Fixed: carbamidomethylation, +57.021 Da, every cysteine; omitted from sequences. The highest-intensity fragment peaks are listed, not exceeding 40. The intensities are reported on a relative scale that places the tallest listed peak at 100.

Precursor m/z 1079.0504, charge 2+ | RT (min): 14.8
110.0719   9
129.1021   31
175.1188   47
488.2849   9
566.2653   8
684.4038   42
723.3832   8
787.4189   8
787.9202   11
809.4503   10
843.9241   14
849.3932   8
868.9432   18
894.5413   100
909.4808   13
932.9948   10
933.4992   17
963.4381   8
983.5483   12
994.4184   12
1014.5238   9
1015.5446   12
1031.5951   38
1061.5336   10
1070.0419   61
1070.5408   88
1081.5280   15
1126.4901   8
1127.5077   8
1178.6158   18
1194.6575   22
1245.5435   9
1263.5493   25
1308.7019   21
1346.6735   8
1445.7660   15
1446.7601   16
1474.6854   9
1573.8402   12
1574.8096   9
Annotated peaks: 175.1188 y1 +R; 488.2849 y4 +ALE; 684.4038 y6 +PV; 894.5413 y8 +PL; 1031.5951 y9 +H; 1194.6575 y10 +Y; 1308.7019 y11 +N; 1445.7660 y12 +H; 723.3832 y12++; 1573.8402 y14 +GA; 787.4189 y14++; 868.9432 y15++ +Y; 932.9948 y16++ +K; 1014.5238 y17++ +Y; 849.3932 b7; 963.4381 b8 +N; 1126.4901 b9 +Y; 1263.5493 b10 +H; 566.2653 b4-H2O; 1245.5435 b10-H2O; 1070.0419 p-H2O++; 1070.5408 p-NH3++; 110.0719 imm. H; 787.9202 y14++ isotope; 933.4992 y16++ isotope; 1446.7601 y12 isotope
ID: EYKYGAHNYHPLPVALER
ID confidence: very high, 99%
Modified residues: none | Calculated monoisotopic mass: 2156.0803 Da | Precursor mass error: +2.7 ppm | Explained intensity: 78% | Bonds covered: 12 of 17 | Protein: Ornithine aminotransferase, mitochondrial (OAT, P04181) | Organism: Homo sapiens | Observed mass: 2156.086 Da

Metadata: Sample from Homo sapiens. Enzymatic digestion was performed using trypsin. Dissociation method: HCD.